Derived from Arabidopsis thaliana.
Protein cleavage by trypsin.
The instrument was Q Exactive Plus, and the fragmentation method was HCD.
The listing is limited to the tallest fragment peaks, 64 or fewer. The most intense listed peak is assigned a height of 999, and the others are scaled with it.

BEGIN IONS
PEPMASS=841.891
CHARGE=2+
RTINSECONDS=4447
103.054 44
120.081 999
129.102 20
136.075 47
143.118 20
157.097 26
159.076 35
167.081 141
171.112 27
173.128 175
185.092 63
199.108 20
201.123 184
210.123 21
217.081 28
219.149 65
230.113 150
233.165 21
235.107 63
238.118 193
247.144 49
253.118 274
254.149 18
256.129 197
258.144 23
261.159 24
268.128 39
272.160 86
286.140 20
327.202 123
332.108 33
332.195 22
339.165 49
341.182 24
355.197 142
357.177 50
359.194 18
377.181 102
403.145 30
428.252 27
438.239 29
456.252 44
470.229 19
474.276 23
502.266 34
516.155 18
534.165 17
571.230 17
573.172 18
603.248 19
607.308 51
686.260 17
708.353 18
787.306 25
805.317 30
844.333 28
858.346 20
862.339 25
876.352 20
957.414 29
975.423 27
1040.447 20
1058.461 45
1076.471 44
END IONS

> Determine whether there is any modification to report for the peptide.
Negative.

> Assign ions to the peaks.
m/z 120.081: Imm-F
m/z 143.118: internal GL-28
m/z 157.097: internal PS-28
m/z 159.076: internal AS
m/z 167.081: internal PS-18
m/z 171.112: internal GL
m/z 173.128: a2
m/z 185.092: internal PS
m/z 199.108: internal TP
m/z 201.123: b2
m/z 217.081: internal SE
m/z 219.149: internal VF-28
m/z 235.107: y2-18
m/z 238.118: internal PSA-18
m/z 247.144: internal VF
m/z 253.118: y2
m/z 254.149: b3-18
m/z 256.129: internal PSA
m/z 258.144: internal SAV
m/z 272.160: b3
m/z 286.140: internal DGL
m/z 332.108: internal SED
m/z 341.182: b4-18
m/z 355.197: internal PSAV
m/z 357.177: internal TPSA
m/z 359.194: b4
m/z 403.145: internal ASED
m/z 502.266: internal PSAVF
m/z 607.308: y6
m/z 708.353: y7
m/z 787.306: b8-18
m/z 805.317: b8
m/z 844.333: b9-18
m/z 862.339: b9
m/z 957.414: b10-18
m/z 975.423: b10
m/z 1058.461: b11-18
m/z 1076.471: b11

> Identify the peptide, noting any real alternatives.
{"SLASEDSDGLTPSAVFS": "99%"}

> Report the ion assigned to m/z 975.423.
That's b10 at m/z 975.423, in other words the first 10 residues (SLASEDSDGL), charge 1+.

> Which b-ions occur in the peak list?
b2, b3, b4, b8, b9, b10 and b11.

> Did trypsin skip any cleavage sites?
Zero missed sites.